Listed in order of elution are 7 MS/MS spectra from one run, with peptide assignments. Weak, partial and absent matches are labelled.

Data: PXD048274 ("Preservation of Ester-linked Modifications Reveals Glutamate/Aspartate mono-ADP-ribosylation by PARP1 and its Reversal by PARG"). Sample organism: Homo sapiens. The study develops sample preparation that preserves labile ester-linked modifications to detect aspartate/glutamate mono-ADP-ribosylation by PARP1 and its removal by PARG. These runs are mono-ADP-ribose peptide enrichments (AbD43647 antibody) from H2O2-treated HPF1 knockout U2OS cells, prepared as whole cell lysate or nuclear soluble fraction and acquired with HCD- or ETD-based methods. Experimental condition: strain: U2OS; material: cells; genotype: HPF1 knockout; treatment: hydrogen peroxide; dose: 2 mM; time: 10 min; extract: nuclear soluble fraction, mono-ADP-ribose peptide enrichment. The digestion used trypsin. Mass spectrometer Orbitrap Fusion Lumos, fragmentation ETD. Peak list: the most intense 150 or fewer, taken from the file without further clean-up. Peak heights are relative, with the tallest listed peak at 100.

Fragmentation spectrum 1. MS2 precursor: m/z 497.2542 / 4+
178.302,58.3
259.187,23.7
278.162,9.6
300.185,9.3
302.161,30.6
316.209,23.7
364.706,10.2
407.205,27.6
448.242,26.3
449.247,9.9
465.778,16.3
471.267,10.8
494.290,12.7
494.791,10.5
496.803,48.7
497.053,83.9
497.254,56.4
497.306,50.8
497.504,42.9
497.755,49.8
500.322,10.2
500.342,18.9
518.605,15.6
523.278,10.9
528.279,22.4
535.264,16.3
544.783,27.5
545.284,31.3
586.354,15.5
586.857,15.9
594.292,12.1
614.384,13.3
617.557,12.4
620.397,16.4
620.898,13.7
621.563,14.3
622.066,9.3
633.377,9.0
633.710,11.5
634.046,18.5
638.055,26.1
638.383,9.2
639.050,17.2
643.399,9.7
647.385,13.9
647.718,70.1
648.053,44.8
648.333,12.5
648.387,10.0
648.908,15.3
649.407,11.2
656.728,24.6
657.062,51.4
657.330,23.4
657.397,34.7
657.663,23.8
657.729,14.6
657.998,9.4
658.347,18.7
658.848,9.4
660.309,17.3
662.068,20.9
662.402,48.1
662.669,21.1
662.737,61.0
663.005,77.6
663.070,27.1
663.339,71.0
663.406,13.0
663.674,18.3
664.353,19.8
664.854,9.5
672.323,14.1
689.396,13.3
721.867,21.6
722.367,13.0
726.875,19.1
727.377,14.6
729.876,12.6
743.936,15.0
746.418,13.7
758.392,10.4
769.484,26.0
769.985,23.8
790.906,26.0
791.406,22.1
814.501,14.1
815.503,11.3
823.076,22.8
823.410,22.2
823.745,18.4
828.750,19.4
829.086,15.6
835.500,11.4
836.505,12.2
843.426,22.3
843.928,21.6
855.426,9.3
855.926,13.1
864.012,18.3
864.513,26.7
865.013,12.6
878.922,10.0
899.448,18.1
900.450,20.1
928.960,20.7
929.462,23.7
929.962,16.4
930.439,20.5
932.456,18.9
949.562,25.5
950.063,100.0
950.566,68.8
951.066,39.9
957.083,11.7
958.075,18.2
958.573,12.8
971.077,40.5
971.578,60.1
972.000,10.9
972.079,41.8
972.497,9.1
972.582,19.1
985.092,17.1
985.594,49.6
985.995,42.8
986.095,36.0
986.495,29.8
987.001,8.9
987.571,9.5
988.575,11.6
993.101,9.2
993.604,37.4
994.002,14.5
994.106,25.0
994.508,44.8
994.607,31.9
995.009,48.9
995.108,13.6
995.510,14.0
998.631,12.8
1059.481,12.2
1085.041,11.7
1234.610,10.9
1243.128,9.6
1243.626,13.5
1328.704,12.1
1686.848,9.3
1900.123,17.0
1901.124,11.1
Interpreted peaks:
278.162 z2 +FK
407.205 z3 +E
535.264 z4 +Q
672.323 z5 +H
899.448 z7 +LN
528.279 z8(2+) +R
664.353 z11(2+) +KSG
721.867 z12(2+) +D
843.426 z14(2+) +DK
302.161 c2 +HF
545.284 c4 +DK
932.456 c8
544.783 c9(2+) +R
726.875 c12(2+) +LNH
790.906 c13(2+) +Q
855.426 c14(2+) +E
928.960 c15(2+) +F
1328.704 z11+1
1686.848 z14+1
497.254 prec(4+)
662.669 prec(3+)
497.504 prec(4+) iso1
497.755 prec(4+) iso2
664.854 z11(2+) iso1
722.367 z12(2+) iso1
727.377 c12(2+) iso1
791.406 c13(2+) iso1
843.928 z14(2+) iso1
855.926 c14(2+) iso1
900.450 z7 iso1
929.462 c15(2+) iso1
929.962 c15(2+) iso2
Leading candidate: HFDKDKSGRLNHQEFK, 0.99

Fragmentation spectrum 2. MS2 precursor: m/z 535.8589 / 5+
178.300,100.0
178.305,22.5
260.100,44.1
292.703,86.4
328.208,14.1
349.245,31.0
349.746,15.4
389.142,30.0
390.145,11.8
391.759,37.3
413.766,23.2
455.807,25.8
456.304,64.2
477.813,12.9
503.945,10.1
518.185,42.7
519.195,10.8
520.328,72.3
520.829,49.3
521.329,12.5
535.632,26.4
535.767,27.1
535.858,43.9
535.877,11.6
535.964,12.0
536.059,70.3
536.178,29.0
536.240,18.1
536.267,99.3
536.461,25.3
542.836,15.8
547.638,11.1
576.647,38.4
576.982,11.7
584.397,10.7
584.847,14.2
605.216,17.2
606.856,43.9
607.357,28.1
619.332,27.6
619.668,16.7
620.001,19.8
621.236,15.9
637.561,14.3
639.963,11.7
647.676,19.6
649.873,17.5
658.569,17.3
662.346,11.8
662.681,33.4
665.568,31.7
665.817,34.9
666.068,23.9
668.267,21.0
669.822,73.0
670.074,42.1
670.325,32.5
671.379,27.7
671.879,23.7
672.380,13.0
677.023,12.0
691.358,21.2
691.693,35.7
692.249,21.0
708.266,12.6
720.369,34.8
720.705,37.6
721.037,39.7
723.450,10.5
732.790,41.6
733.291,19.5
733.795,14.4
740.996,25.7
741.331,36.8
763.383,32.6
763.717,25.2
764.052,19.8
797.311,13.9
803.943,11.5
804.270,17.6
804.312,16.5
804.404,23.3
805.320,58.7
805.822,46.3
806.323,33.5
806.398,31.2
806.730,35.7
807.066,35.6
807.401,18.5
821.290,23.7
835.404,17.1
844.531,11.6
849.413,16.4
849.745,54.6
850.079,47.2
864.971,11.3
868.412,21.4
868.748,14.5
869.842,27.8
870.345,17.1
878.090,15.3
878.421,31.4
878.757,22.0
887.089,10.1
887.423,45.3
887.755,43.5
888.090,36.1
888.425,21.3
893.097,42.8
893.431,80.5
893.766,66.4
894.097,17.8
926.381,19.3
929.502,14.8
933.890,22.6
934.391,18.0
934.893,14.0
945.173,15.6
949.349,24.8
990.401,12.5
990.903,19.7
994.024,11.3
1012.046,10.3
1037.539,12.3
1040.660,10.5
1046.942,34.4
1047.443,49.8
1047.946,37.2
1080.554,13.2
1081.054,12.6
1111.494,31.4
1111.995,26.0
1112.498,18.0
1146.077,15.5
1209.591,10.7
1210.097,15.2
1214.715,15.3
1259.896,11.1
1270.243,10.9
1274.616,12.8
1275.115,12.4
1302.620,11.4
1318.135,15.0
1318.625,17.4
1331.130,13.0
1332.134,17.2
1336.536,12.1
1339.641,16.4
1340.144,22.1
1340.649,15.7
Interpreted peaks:
621.236 y5
708.266 y6 +S
260.100 z2 +EQ
389.142 z3 +E
518.185 z4 +E
605.216 z5 +S
692.249 z6 +S
821.290 z7 +E
949.349 z8 +Q
990.401 z17(2+)
1046.942 z18(2+) +L
740.996 z19(3+) +K
328.208 c3 +GRP
456.304 c4 +K
584.397 c5 +K
292.703 c5(2+)
349.245 c6(2+) +L
413.766 c7(2+) +E
477.813 c8(2+) +K
606.856 c10(2+) +EE
671.379 c11(2+) +E
547.638 c14(3+) +EGI
576.647 c15(3+) +S
619.332 c16(3+) +Q
691.358 c18(3+) +ES
720.369 c19(3+) +S
763.383 c20(3+) +E
806.398 c21(3+) +E
849.413 c22(3+) +E
519.195 z4+1
1336.536 z12+1
535.858 prec(5+)
349.746 c6(2+) iso1
390.145 z3 iso1
536.059 prec(5+) iso1
576.982 c15(3+) iso1
607.357 c10(2+) iso1
619.668 c16(3+) iso1
620.001 c16(3+) iso2
671.879 c11(2+) iso1
672.380 c11(2+) iso2
691.693 c18(3+) iso1
720.705 c19(3+) iso1
721.037 c19(3+) iso2
741.331 z19(3+) iso1
763.717 c20(3+) iso1
764.052 c20(3+) iso2
806.730 c21(3+) iso1
807.066 c21(3+) iso2
807.401 c21(3+) iso3
990.903 z17(2+) iso1
1047.443 z18(2+) iso1
1047.946 z18(2+) iso2
Leading candidate: GRPKKLEKEEEEGISQESSEEEQ, 0.99

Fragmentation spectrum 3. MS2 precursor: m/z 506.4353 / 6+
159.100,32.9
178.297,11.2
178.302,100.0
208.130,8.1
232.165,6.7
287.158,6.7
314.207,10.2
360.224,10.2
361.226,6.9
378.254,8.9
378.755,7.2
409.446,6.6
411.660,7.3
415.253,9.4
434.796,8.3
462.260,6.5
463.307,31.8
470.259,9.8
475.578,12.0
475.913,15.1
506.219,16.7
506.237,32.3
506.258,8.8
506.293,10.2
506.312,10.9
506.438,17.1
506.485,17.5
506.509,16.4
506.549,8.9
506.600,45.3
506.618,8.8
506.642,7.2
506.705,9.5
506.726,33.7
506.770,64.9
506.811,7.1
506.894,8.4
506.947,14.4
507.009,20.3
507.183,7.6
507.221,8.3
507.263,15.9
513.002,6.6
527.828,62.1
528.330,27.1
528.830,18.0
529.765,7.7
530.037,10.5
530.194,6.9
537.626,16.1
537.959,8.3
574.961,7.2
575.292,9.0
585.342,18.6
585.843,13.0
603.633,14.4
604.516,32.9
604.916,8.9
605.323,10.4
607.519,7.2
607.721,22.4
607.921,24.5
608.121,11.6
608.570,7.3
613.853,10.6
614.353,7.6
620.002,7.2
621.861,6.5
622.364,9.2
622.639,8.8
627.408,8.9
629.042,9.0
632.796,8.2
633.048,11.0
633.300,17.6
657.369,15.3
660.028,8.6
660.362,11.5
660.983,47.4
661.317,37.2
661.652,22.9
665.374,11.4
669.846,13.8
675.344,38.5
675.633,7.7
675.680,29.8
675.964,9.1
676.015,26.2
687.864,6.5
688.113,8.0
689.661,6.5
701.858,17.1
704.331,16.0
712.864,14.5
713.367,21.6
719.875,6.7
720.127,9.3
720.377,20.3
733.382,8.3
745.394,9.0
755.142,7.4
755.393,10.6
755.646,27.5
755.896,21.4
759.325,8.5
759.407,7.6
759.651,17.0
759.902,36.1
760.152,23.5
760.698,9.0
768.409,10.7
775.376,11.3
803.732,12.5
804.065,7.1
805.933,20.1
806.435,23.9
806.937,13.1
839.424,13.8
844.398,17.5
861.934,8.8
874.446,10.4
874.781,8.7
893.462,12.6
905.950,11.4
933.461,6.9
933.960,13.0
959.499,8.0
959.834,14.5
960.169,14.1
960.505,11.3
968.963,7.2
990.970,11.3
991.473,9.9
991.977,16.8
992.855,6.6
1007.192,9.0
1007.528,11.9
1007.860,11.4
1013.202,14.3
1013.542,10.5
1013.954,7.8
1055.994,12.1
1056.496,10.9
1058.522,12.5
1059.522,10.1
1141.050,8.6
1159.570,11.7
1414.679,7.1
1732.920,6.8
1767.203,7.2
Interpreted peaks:
159.100 z1 +R
287.158 z2 +Q
415.253 z3 +K
208.130 z3(2+)
627.408 z5 +VL
314.207 z5(2+)
378.254 z6(2+) +K
434.796 z7(2+) +I
463.307 z8(2+) +G
527.828 z9(2+) +E
585.342 z10(2+) +D
613.853 z11(2+) +G
657.369 z12(2+) +S
462.260 z13(3+) +A
805.933 z15(2+) +EP
537.626 z15(3+)
232.165 c2 +LT
360.224 c3 +Q
733.382 c7
1058.522 c10 +STH
529.765 c10(2+)
1159.570 c11 +T
712.864 c13(2+) +HK
475.578 c13(3+)
933.461 c18(2+)
622.639 c18(3+)
990.970 c19(2+) +D
660.983 c19(3+)
760.698 c22(3+) +EGI
959.499 c27(3+)
506.438 prec(6+)
607.519 prec(5+)
378.755 z6(2+) iso1
475.913 c13(3+) iso1
528.330 z9(2+) iso1
528.830 z9(2+) iso2
537.959 z15(3+) iso1
585.843 z10(2+) iso1
607.721 prec(5+) iso1
607.921 prec(5+) iso2
608.121 prec(5+) iso3
614.353 z11(2+) iso1
661.317 c19(3+) iso1
661.652 c19(3+) iso2
713.367 c13(2+) iso1
806.435 z15(2+) iso1
806.937 z15(2+) iso2
933.960 c18(2+) iso1
959.834 c27(3+) iso1
960.169 c27(3+) iso2
960.505 c27(3+) iso3
991.473 c19(2+) iso1
991.977 c19(2+) iso2
1059.522 c10 iso1
Leading candidate: LTQTSGQSTHTHKEPASGDEGIKVLKQR, 0.99

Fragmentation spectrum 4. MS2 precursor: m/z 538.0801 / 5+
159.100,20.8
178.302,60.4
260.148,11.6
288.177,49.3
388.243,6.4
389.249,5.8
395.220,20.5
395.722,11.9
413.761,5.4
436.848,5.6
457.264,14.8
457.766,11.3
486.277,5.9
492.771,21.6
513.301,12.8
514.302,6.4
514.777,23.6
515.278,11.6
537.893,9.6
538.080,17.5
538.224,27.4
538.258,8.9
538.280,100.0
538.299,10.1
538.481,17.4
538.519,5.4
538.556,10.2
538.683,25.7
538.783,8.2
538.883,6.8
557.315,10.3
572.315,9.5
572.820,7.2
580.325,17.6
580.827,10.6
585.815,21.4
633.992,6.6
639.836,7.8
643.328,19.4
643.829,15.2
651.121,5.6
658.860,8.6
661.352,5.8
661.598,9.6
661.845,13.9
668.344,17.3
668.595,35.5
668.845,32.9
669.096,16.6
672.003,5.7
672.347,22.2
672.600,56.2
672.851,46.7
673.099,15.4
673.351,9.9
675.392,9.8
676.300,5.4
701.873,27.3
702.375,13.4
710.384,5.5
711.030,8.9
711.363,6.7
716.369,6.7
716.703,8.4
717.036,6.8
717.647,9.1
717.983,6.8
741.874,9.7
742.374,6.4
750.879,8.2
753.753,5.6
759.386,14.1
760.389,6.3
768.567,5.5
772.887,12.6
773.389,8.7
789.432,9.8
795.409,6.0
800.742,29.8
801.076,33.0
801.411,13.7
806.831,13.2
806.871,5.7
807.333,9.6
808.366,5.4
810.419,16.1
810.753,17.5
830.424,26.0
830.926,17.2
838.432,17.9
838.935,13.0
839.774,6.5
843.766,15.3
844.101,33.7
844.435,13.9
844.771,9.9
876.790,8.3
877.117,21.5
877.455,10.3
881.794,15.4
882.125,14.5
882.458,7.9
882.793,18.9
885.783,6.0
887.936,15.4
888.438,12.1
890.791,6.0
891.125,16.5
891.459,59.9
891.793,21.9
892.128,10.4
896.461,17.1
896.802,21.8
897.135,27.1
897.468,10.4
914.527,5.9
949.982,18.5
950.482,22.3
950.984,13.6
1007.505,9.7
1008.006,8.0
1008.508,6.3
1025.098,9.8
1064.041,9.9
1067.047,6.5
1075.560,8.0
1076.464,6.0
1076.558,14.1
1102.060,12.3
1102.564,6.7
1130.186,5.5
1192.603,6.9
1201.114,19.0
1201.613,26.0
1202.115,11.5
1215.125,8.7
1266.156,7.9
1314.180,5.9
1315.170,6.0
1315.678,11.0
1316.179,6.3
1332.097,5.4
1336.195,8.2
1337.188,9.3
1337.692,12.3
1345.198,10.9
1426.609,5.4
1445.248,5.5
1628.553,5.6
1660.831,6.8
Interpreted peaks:
159.100 z1 +R
260.148 z2 +T
388.243 z3 +K
675.392 z6 +LSS
789.432 z7 +N
395.220 z7(2+)
572.315 z10(2+) +KPE
701.873 z13(2+) +SAT
759.386 z14(2+) +D
830.424 z16(2+) +AA
711.030 z20(3+)
800.742 z23(3+) +TPA
288.177 c2 +NR
486.277 c4 +TP
557.315 c5 +A
457.264 c8(2+) +KVE
514.777 c9(2+) +D
585.815 c11(2+) +AA
643.328 c12(2+) +D
772.887 c15(2+) +SAT
949.982 c18(2+) +KPE
843.766 c24(3+)
389.249 z3+1
538.080 prec(5+)
672.347 prec(4+)
395.722 z7(2+) iso1
457.766 c8(2+) iso1
515.278 c9(2+) iso1
572.820 z10(2+) iso1
643.829 c12(2+) iso1
672.600 prec(4+) iso1
672.851 prec(4+) iso2
673.099 prec(4+) iso3
702.375 z13(2+) iso1
711.363 z20(3+) iso1
773.389 c15(2+) iso1
801.076 z23(3+) iso1
801.411 z23(3+) iso2
830.926 z16(2+) iso1
844.101 c24(3+) iso1
844.435 c24(3+) iso2
844.771 c24(3+) iso3
950.482 c18(2+) iso1
950.984 c18(2+) iso2
Leading candidate: NRTPAKVEDAADSATKPENLSSKTR, 0.99

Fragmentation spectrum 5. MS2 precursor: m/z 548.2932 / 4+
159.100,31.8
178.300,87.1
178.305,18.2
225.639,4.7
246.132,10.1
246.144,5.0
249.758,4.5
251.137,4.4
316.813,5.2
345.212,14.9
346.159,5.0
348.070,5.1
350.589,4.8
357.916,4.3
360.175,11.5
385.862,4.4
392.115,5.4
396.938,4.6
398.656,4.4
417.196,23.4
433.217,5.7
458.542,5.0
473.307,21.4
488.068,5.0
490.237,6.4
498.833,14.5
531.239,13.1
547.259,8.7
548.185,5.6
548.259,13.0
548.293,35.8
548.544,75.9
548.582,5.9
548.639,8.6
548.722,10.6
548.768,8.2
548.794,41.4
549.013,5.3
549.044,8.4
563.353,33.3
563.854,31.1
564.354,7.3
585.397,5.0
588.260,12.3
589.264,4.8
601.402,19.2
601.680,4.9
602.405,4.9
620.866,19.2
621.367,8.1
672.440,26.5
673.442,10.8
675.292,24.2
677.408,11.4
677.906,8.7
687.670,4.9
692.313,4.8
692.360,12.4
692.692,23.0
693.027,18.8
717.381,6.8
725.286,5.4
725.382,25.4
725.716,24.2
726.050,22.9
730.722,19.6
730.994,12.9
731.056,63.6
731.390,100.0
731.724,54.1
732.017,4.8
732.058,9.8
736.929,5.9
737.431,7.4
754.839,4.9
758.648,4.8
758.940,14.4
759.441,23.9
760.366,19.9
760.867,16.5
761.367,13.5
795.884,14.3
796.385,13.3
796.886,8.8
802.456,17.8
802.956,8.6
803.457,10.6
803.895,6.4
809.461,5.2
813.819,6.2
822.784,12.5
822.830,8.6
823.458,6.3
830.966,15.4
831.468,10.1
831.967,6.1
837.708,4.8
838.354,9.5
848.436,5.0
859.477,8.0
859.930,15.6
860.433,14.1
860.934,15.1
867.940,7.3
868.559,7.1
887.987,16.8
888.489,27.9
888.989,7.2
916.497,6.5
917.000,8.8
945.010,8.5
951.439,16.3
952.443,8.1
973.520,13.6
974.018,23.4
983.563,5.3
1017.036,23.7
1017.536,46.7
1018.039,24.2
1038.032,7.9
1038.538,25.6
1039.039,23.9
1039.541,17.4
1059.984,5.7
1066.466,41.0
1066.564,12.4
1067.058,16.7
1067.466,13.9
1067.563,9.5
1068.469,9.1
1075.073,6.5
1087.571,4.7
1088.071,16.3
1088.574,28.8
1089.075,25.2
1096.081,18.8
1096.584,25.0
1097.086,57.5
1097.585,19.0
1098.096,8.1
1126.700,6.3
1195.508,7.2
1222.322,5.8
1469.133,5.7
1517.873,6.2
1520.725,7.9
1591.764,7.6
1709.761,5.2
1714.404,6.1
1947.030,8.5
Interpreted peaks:
433.217 y5
490.237 y6 +G
547.259 y7 +G
159.100 z1 +R
246.132 z2 +S
360.175 z4 +GG
417.196 z5 +G
531.239 z7 +GG
588.260 z8 +G
675.292 z9 +S
838.354 z10 +Y
951.439 z11 +I
1066.466 z12 +D
1195.508 z13 +E
760.366 z16(2+) +VPK
795.884 z17(2+) +A
859.930 z18(2+) +K
1038.032 z21(2+) +EVK
692.360 z21(3+)
246.144 c2 +VE
345.212 c3 +V
473.307 c4 +K
601.402 c5 +K
672.440 c6 +A
868.559 c8 +VP
498.833 c9(2+) +K
563.353 c10(2+) +E
620.866 c11(2+) +D
677.408 c12(2+) +I
758.940 c13(2+) +Y
802.456 c14(2+) +S
830.966 c15(2+) +G
859.477 c16(2+) +G
887.987 c17(2+) +G
916.497 c18(2+) +G
945.010 c19(2+) +G
973.520 c20(2+) +G
1017.036 c21(2+) +S
589.264 z8+1
952.443 z11+1
1520.725 z16+1
1591.764 z17+1
1947.030 z20+1
548.293 prec(4+)
730.722 prec(3+)
548.544 prec(4+) iso1
563.854 c10(2+) iso1
564.354 c10(2+) iso2
602.405 c5 iso1
621.367 c11(2+) iso1
673.442 c6 iso1
677.906 c12(2+) iso1
692.692 z21(3+) iso1
693.027 z21(3+) iso2
759.441 c13(2+) iso1
760.867 z16(2+) iso1
761.367 z16(2+) iso2
796.385 z17(2+) iso1
796.886 z17(2+) iso2
802.956 c14(2+) iso1
803.457 c14(2+) iso2
831.468 c15(2+) iso1
831.967 c15(2+) iso2
860.433 z18(2+) iso1
860.934 z18(2+) iso2
888.489 c17(2+) iso1
888.989 c17(2+) iso2
917.000 c18(2+) iso1
974.018 c20(2+) iso1
1017.536 c21(2+) iso1
1018.039 c21(2+) iso2
1067.466 z12 iso1
1068.469 z12 iso2
Leading candidate: VEVKKAVPKEDIYSGGGGGGSR, 0.99

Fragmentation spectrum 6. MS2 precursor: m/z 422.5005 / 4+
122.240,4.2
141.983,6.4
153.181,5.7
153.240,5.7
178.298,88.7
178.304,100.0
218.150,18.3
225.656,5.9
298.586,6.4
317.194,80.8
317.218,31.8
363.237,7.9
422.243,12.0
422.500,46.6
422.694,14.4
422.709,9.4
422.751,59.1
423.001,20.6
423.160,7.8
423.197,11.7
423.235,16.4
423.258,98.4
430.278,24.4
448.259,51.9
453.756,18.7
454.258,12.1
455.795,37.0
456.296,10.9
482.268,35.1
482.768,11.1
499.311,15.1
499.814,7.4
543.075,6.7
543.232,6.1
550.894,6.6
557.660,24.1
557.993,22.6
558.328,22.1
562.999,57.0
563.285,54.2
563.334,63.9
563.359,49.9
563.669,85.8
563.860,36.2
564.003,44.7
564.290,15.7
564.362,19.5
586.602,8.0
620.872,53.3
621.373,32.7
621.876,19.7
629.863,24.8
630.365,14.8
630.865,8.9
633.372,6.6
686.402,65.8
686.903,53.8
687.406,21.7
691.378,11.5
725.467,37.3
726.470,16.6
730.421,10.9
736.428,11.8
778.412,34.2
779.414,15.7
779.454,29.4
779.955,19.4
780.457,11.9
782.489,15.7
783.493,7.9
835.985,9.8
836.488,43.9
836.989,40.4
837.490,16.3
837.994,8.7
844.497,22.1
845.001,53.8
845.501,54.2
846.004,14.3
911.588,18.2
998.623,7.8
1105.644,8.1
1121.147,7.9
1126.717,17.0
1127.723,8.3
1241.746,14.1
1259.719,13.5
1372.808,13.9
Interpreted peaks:
317.194 z3 +SVK
430.278 z4 +I
725.467 z7 +VPV
363.237 z7(2+)
782.489 z8 +G
455.795 z9(2+) +K
499.311 z10(2+) +S
620.872 z12(2+) +DK
218.150 c2 +TV
317.218 c3 +V
448.259 c4 +M
691.378 c6 +DK
778.412 c7 +S
453.756 c8(2+) +K
482.268 c9(2+) +G
629.863 c12(2+) +VPV
686.402 c13(2+) +I
779.454 c15(2+) +SV
726.470 z7+1
783.493 z8+1
911.588 z9+1
998.623 z10+1
1126.717 z11+1
1241.746 z12+1
422.500 prec(4+)
562.999 prec(3+)
422.751 prec(4+) iso1
423.001 prec(4+) iso2
454.258 c8(2+) iso1
456.296 z9(2+) iso1
482.768 c9(2+) iso1
499.814 z10(2+) iso1
563.334 prec(3+) iso1
563.669 prec(3+) iso2
564.003 prec(3+) iso3
621.373 z12(2+) iso1
621.876 z12(2+) iso2
630.365 c12(2+) iso1
630.865 c12(2+) iso2
686.903 c13(2+) iso1
687.406 c13(2+) iso2
779.414 c7 iso1
779.955 c15(2+) iso1
780.457 c15(2+) iso2
1127.723 z11+1 iso1
Leading candidate: TVVMDKSKGVPVISVK, 0.99

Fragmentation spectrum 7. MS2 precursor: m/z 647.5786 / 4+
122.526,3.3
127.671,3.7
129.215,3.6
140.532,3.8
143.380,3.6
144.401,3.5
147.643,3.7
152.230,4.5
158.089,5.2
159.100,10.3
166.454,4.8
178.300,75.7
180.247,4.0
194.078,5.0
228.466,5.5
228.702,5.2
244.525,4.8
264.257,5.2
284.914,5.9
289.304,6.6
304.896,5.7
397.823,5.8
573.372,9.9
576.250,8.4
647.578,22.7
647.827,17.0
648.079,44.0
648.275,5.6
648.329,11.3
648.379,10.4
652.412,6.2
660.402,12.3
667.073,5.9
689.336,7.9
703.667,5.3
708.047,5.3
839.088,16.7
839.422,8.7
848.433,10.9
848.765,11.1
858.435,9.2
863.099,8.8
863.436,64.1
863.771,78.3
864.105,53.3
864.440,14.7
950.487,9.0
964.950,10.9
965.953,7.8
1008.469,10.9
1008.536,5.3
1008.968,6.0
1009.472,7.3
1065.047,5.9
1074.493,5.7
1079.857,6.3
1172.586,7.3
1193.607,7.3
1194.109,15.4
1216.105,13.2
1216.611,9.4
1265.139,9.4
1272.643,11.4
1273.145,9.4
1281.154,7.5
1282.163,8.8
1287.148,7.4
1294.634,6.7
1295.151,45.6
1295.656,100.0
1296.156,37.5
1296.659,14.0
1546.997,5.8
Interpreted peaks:
159.100 z1 +R
576.250 z5
689.336 z6 +L
964.950 z16(2+)
1008.469 z17(2+) +S
573.372 c5
660.402 c6 +S
950.487 c16(2+)
647.578 prec(4+)
863.099 prec(3+)
647.827 prec(4+) iso1
648.079 prec(4+) iso2
648.329 prec(4+) iso3
1008.968 z17(2+) iso1
1009.472 z17(2+) iso2
Leading candidate: GEKIKSDFFELLSNHHLDSQSR, 0.60